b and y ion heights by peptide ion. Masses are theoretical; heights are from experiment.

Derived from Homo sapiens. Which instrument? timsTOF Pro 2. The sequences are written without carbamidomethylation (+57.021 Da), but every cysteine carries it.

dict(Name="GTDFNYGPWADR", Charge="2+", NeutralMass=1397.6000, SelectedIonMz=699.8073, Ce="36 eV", masses=[274.103,361.183,535.215,644.315,701.337,864.400,978.443,1125.511], heights=[94,100,83,29,35,44,32,50], ion=["b3","y3","b5","y5","y6","y7","y8","y9"])

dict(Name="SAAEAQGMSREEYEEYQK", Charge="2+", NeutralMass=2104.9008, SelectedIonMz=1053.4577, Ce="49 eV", masses=[275.171,567.277,696.320,988.426,1118.490], heights=[81,76,77,100,89], ion=["y2","y4","y5","y7","b11"])

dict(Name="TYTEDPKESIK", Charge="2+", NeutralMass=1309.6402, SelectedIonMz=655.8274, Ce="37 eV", masses=[476.271,610.235,701.419,816.446,835.383,945.489,964.426,1046.536,1051.458,1164.542], heights=[89,12,100,61,38,77,81,87,50,46], ion=["y4","b5","y6","y7","b7","y8","b8","y9","b9","b10"])

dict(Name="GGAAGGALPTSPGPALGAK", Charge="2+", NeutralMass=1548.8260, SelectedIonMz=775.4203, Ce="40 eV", masses=[442.204,555.289,710.420,797.452,898.499,995.552,1108.636,1236.695,1364.753], heights=[100,42,32,24,37,45,43,28,31], ion=["b7","b8","y8","y9","y10","y11","y12","y14","y16"])